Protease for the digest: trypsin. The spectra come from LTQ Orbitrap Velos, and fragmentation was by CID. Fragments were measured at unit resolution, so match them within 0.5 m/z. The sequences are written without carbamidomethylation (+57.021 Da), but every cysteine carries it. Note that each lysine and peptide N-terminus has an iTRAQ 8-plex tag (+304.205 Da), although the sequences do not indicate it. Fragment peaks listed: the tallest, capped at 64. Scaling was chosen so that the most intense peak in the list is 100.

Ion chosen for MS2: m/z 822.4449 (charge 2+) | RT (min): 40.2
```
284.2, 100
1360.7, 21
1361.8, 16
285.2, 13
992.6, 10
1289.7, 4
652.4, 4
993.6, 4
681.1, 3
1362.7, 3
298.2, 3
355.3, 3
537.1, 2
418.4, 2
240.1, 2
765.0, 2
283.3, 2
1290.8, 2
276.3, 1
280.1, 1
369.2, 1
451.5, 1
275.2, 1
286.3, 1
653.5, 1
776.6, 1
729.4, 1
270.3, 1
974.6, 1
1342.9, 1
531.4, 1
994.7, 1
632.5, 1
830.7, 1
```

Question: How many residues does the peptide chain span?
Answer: Residue count: 14.

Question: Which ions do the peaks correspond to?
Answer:
y3 +PAP 284.2
y4 +A 355.3
y7 +PEA 652.4
b1 +I 418.4
b3 +LT 632.5
b7 992.6
b10 +PEA 1289.7
b11 +A 1360.7
b7-H2O 974.6
y7 iso1 653.5
b7 iso1 993.6
b10 iso1 1290.8
b11 iso1 1361.8

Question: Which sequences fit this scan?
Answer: ILTGSSEPEAAPAP [99%]

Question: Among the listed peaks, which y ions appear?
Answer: y3, y4 and y7.

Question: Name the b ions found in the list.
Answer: b1, b3, b7, b10 and b11.

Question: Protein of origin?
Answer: ProSAAS (Pcsk1n, Q9QXU9, Rattus norvegicus), residues 202 to 215.

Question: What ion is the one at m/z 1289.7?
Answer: Peak at m/z 1289.7, assigned b10: the first 10 residues (ILTGSSEPEA), charge 1+.